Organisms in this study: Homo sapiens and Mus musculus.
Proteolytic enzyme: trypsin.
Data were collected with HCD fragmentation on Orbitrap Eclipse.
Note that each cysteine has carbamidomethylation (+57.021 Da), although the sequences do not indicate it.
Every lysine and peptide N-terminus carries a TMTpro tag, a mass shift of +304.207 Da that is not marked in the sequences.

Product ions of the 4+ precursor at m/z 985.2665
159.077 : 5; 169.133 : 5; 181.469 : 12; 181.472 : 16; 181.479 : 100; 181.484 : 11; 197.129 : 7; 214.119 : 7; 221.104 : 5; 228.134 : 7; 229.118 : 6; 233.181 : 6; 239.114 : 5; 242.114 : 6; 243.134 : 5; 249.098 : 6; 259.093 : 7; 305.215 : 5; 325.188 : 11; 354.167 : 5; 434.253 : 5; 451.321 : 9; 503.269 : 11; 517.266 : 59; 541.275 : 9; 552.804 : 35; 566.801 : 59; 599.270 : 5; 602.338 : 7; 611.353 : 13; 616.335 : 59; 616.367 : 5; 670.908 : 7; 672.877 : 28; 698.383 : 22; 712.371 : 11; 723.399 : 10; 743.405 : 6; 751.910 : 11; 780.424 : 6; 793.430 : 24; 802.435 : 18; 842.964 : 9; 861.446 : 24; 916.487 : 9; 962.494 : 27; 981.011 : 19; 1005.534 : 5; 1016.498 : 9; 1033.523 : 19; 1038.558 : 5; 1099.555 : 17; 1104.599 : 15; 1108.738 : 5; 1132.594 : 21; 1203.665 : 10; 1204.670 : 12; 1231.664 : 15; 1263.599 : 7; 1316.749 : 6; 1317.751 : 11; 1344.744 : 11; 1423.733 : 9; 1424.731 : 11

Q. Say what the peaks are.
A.
451.321  y1 +K
611.353  y2 +C
698.383  y3 +S
861.446  y4 +Y
962.494  y5 +T
1099.555  y6 +H
1423.733  y9 +PVQ
712.371  y9++
1033.523  b6
517.266  b6++
1132.594  b7 +V
566.801  b7++
1231.664  b8 +V
616.335  b8++
1344.744  b9 +L
672.877  b9++
723.399  b10++ +T
751.910  b11++ +G
802.435  b12++ +T
916.487  b14++ +VE
981.011  b15++ +E
541.275  y6-H2O++
1016.498  b6-NH3
743.405  b11-NH3++
793.430  b12-H2O++
842.964  b13-H2O++
1005.534  a6
1104.599  a7
1203.665  a8
1316.749  a9
159.077  internal-TG
169.133  internal-PV-CO
197.129  internal-PV
214.119  internal-NV
221.104  internal-HT-H2O
228.134  internal-LN
229.118  internal-VE
239.114  internal-HT
243.134  internal-EI
259.093  internal-EE
325.188  internal-PVQ
305.215  tag ion
1204.670  a8 isotope
1424.731  y9 isotope

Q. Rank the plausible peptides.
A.
  REEEANVVLTGTVEEILNVDPVQHTYSCK (prob. 99%)